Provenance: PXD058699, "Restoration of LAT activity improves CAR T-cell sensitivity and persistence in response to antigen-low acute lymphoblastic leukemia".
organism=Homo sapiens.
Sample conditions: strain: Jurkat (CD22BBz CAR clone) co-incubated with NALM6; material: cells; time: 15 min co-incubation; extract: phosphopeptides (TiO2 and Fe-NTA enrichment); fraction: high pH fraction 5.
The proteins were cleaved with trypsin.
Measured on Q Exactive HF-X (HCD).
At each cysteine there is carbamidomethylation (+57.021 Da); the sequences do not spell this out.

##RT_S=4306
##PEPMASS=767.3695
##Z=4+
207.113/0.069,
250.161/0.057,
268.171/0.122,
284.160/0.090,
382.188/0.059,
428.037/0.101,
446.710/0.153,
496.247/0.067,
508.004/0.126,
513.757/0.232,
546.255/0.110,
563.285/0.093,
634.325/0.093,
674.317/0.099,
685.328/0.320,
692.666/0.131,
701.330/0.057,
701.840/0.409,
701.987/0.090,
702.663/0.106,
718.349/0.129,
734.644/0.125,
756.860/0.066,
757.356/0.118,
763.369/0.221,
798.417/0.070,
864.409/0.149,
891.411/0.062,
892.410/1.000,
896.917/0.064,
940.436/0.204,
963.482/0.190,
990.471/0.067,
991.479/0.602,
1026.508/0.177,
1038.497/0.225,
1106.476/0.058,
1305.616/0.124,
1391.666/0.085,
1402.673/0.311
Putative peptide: SR[+6.0201]PSEAEEVPVSFDQPPEGSHLPCYNK[+4.0251]
Match probability: 0.90
Chemical formula: C126[13C]6H194[2H]4N36O46S
Calculated monoisotopic mass: 3065.4434 Da
Backbone bonds with an ion: 12 of 26
Taxon: Homo sapiens
Observed mass: 3065.449 Da
Peak annotations:
y5: 685.328
y6: 798.417
y11: 1305.616
y12: 1402.673
y12 2+: 701.840
y15 2+: 896.917
y16 2+: 940.436
y18 2+: 1038.497
y18 3+: 692.666
b2: 250.161
b5: 563.285
b6: 634.325
b7: 763.369
b7 2+: 382.188
b8: 892.410
b8 2+: 446.710
b9: 991.479
b9 2+: 496.247
y13-H2O 2+: 756.860
y13-NH3 2+: 757.356
a9: 963.482
PVS internal: 284.160
PVSFD internal: 546.255
PVSFDQ internal: 674.317